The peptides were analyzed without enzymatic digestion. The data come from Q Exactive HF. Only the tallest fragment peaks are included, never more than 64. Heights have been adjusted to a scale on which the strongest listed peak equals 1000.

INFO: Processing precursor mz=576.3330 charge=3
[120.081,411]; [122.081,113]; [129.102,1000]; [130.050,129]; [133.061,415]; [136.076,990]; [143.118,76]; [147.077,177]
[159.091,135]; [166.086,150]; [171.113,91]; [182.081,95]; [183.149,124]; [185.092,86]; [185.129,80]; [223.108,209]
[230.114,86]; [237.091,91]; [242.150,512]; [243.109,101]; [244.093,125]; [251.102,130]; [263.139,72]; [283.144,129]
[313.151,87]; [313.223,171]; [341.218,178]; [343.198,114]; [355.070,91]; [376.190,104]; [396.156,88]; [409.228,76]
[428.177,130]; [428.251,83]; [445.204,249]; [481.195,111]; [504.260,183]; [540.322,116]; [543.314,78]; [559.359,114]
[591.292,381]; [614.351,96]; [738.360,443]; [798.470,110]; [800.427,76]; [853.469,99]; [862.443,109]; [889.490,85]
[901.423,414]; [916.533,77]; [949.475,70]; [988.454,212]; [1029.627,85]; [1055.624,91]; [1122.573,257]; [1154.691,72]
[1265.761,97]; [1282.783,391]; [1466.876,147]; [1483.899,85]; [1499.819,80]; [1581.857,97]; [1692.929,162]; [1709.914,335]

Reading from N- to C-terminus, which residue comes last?
Asparagine (N).

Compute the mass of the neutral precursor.
1725.977 Da, the result of (m/z minus 1.00728) times 3.

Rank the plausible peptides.
KVDSIAWKKLLPSQN - 99%

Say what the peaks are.
133.061 y1 | 445.204 y4 | 1499.819 y13 | 343.198 b3 | 543.314 b5 | 614.351 b6 | 800.427 b7 | 1282.783 b11 | 1466.876 b13 | 243.109 y2-H2O | 244.093 y2-NH3 | 428.177 y4-NH3 | 1581.857 y14-NH3 | 1265.761 b11-NH3 | 159.091 immonium W
Probably mixed in: YSYFSPRTM/2 at m/z 576.26, with 251.102 b2 | 504.260 y4 | 591.292 y5 | 738.360 y6 | 901.423 b7 | 988.454 y8